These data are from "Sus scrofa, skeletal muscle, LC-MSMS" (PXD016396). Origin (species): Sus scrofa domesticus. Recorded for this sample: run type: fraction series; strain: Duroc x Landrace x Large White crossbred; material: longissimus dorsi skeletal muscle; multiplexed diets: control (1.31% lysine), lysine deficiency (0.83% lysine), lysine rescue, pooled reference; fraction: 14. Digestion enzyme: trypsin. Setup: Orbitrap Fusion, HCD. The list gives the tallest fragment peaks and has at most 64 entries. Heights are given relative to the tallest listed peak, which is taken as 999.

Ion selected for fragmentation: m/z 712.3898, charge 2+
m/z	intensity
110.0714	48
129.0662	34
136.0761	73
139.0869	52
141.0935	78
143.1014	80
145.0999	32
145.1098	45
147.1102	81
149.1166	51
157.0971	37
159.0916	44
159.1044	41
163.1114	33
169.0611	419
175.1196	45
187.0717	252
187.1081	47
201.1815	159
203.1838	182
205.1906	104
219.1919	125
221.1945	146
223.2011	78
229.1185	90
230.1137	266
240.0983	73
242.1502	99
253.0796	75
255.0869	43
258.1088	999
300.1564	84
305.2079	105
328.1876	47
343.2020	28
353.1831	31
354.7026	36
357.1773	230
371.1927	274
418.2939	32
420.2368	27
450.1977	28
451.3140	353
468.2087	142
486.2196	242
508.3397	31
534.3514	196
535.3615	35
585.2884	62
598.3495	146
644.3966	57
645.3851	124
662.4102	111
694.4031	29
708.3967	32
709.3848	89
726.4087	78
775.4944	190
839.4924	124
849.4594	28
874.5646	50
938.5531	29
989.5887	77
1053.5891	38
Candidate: [+42.0106]-SGALDVLQM[+15.9949]K[+304.2054], probability 99%
PTMs: acetylation on the N-terminus, oxidation on M9 and an iTRAQ 8-plex tag on K10; Matched intensity: 68%; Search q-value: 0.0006
Interpreted peaks:
451.3140 → y_1 +K[+304.2054]
598.3495 → y_2 +M[+15.9949]
726.4087 → y_3 +Q
839.4924 → y_4 +L
938.5531 → y_5 +V
1053.5891 → y_6 +D
187.0717 → b_2 +[+42.0106]-SG
258.1088 → b_3 +A
371.1927 → b_4 +L
486.2196 → b_5 +D
585.2884 → b_6 +V
534.3514 → y_2-CH4SO
662.4102 → y_3-CH4SO
708.3967 → y_3-H2O
709.3848 → y_3-NH3
775.4944 → y_4-CH4SO
874.5646 → y_5-CH4SO
989.5887 → y_6-CH4SO
169.0611 → b_2-H2O
240.0983 → b_3-H2O
353.1831 → b_4-H2O
468.2087 → b_5-H2O
230.1137 → a_3
129.0662 → GA internal
229.1185 → LD internal
242.1502 → LQ internal
300.1564 → ALD internal
328.1876 → LDV internal
357.1773 → GALD internal